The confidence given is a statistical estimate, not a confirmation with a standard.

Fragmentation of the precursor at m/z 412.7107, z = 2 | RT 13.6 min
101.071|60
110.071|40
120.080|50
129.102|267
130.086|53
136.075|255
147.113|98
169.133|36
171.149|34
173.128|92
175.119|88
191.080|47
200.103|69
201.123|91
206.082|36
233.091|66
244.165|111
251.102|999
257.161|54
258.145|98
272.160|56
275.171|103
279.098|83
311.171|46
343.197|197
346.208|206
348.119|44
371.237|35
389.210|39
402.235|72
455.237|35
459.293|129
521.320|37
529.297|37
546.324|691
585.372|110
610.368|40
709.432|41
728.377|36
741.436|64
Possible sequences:
* DYSLAQK 99%
Modifications: none | Theoretical neutral mass: 823.4076 Da | Precursor error: -0.9 ppm | Intensity explained: 73% | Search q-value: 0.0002 | Precursor neutral mass: 823.407 Da | Order taken from the database: D1-Y2
What each peak is: a2 251.10, y5 546.32, y1-H2O 129.10, Imm-Y 136.08, y3 346.21, y4 459.29, y2 275.17, y1 147.11, y2-NH3 258.15, internal SL-CO 173.13, internal SL 201.12, b2 279.10, internal AQ 200.10, Imm-Q 101.07, internal SLA 272.16, y2-H2O 257.16, y1-NH3 130.09, b3-H2O 348.12, y5-NH3 529.30

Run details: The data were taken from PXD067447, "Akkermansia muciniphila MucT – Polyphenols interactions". This sample is of Akkermansia muciniphila ATCC BAA-835 origin. Experimental condition: strain: MucT (ATCC BAA-835); material: cells; medium: basal medium; treatment: vehicle control; time: 21 h. Protein digestion was performed with trypsin. Mass spectrometer Orbitrap Exploris 480, fragmentation HCD.